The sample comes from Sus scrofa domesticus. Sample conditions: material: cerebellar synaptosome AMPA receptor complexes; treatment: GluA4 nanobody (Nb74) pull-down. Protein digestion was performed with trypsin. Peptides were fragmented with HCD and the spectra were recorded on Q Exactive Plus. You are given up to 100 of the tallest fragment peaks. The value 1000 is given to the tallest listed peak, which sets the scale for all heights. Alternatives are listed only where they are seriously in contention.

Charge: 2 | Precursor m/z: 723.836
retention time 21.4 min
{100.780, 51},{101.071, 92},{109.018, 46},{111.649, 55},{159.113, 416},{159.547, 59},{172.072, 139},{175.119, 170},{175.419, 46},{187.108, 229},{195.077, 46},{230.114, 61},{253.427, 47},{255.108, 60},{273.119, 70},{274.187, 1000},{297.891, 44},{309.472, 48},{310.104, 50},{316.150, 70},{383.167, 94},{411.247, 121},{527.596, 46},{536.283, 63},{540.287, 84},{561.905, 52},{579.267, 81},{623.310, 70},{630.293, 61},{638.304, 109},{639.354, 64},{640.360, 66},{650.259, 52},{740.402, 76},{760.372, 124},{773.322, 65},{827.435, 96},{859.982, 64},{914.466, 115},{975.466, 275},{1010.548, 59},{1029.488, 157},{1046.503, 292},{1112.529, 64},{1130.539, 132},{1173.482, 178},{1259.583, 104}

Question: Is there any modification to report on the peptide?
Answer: None.

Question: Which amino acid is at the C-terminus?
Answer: Arginine, R.

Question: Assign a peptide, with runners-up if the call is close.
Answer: GNTQATNHSFDVR
Confidence: 90%

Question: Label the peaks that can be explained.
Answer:
101.071 → immonium Q
172.072 → b2
175.119 → y1
230.114 → int(TQ)
255.108 → b3-H2O
273.119 → b3
274.187 → y2
383.167 → b4-H2O
536.283 → y4
579.267 → y10-NH3++
623.310 → y5
638.304 → y11++
760.372 → y6
975.466 → y8
1046.503 → y9
1173.482 → b11

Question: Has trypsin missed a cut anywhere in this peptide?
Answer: Zero missed sites.

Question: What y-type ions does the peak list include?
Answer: y1, y2, y4, y5, y6, y8, y9 and y11.

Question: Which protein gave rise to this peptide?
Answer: Protein odr-4 homolog (ODR4, A0A5G2QBT5), residues 243 to 255; it is shared, with other genes numbering 10.

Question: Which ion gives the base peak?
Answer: mz=274.187; ion=y2; description=the last 2 residues (VR), charge 1+